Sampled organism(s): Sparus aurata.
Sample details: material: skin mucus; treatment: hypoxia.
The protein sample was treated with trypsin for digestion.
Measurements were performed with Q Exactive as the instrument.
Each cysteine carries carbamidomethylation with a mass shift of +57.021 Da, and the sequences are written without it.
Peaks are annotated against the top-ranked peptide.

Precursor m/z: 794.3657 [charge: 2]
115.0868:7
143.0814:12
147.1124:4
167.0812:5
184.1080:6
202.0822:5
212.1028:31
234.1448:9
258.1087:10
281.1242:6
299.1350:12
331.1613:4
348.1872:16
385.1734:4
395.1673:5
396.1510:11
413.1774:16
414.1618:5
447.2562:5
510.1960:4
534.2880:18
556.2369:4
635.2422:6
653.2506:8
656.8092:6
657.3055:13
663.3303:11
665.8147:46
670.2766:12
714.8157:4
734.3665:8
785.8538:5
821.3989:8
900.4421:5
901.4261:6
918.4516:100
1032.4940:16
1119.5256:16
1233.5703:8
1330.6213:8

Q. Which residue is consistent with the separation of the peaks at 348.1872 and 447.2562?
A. They sit 99.0690 apart, and that matches valine (V) (residue mass 99.0684).

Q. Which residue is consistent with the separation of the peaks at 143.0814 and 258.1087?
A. A difference of 115.0273 is observed; it matches aspartate (D), residue mass 115.0269.

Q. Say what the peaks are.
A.
y9: 918.45
y13++: 665.81
internal PN: 212.10
y5: 534.29
internal PNSN: 413.18
y3: 348.19
y11: 1119.53
y10: 1032.49
y13-NH3++: 657.31
internal PNS: 299.14
b2: 143.08
b7: 670.28
y6: 663.33
b3: 258.11
y2: 234.14
y8: 821.40
b7-NH3: 653.25
y13: 1330.62
y12: 1233.57
y7: 734.37
a2: 115.09
internal PN-CO: 184.11
internal PNS-H2O: 281.12
y9-NH3: 901.43
y13-H2O++: 656.81
y9-H2O: 900.44
y4: 447.26
internal NS: 202.08
parent-NH3++: 785.85
internal DPNS: 414.16
y3-NH3: 331.16
internal PSAE: 385.17
b6: 556.24
y14-NH3++: 714.82
y1: 147.11

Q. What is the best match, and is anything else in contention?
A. AADPNSNPSAESVNSK, 99%

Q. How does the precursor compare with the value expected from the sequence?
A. Theory gives m/z 794.3659; the error is then -0.2 ppm.

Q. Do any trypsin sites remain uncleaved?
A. None present.